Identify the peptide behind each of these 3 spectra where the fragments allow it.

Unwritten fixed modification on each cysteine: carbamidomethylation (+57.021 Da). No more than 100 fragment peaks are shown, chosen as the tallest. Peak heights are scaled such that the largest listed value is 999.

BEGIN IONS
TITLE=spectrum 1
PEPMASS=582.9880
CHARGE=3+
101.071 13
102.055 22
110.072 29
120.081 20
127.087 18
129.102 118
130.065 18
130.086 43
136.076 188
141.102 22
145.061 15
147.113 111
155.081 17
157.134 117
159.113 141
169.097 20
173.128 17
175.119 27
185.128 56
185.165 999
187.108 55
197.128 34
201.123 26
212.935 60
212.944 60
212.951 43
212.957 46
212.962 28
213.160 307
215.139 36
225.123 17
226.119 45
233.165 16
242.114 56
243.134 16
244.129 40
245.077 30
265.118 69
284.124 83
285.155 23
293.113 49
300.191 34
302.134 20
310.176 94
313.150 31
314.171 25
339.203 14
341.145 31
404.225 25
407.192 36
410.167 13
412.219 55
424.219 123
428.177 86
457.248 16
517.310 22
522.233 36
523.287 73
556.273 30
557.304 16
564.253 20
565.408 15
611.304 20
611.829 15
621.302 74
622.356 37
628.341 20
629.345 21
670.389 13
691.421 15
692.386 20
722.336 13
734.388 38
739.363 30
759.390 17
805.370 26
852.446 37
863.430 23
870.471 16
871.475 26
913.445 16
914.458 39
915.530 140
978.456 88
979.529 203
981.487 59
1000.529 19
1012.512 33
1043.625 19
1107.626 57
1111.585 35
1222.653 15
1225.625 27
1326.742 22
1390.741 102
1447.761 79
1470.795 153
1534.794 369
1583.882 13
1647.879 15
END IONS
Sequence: none found

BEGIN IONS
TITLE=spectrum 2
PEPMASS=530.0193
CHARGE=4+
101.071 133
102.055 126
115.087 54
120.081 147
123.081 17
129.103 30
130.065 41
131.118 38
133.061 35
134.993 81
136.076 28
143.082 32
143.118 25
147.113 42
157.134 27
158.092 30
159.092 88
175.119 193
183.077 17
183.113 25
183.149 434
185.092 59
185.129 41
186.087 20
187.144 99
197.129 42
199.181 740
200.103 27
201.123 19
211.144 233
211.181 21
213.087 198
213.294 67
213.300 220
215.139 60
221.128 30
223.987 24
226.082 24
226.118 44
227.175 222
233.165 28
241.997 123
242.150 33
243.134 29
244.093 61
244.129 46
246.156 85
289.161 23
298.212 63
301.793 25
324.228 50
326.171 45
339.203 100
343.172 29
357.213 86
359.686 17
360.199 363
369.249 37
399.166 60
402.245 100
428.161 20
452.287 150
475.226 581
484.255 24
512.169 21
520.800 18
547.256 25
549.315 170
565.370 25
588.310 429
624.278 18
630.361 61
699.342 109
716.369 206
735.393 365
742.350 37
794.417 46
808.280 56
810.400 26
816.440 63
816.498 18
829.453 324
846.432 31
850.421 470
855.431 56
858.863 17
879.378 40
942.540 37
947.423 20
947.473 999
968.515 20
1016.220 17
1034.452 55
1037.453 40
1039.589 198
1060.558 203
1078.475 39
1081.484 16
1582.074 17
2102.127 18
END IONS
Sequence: IIAATIENAQPILQIDNAR + an iron(III) ion in place of three protons (+52.911 Da) (site open) 90%
Peak labels:
a2: 199.181
y4: 475.226
y5: 588.310
y3: 360.199
y7: 829.453
b2: 227.175
y6: 716.369
y9: 1039.589
y1: 175.119
b5-H2O: 452.287
Q immonium: 101.071
y6-NH3: 699.342
internal QPI: 339.203
internal IAAT: 357.213
y2: 246.156
b3: 298.212
internal PIL: 324.228
internal AAT: 244.129
internal AAT-H2O: 226.118
b8: 879.378
b10: 1078.475
b4: 369.249
y8: 942.540
y1-NH3: 158.092
y3-NH3: 343.172
b6-H2O: 565.370

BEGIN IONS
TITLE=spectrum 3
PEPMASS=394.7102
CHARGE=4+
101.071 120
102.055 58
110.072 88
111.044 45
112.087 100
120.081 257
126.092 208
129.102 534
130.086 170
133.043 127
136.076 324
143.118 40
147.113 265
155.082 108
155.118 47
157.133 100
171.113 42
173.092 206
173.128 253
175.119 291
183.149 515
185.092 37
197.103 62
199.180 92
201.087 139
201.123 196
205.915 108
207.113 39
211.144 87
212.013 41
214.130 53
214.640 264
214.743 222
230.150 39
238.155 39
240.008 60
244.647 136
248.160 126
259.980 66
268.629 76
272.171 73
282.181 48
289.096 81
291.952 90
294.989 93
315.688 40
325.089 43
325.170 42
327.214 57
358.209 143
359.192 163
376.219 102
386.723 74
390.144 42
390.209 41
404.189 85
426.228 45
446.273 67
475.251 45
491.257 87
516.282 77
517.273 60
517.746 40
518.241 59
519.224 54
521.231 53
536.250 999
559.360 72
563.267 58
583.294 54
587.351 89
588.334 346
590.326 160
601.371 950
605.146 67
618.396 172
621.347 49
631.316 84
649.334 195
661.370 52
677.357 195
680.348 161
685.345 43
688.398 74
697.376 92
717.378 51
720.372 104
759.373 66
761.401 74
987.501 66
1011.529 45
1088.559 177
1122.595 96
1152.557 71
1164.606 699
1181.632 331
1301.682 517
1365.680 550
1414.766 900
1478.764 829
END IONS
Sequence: PLGRPM[Oxidation]GGPPGDRPR 95%
Peak labels:
y14-CH4SO: 1414.766
y14: 1478.764
y13: 1365.680
y13-CH4SO: 1301.682
a2: 183.149
y1: 175.119
y3²⁺: 214.640
y11-CH4SO: 1088.559
y6-NH3: 680.348
R-NH3 immonium: 112.087
y6: 697.376
b2: 211.144
y2: 272.171
y11: 1152.557
y5-NH3: 583.294
y8²⁺: 426.228
prec-H2O⁴⁺: 390.209

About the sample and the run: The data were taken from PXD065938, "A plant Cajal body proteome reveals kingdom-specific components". The sample derives from Nicotiana benthamiana. The protease used was trypsin. Charge deconvolution was applied to those fragments whose charge was readable.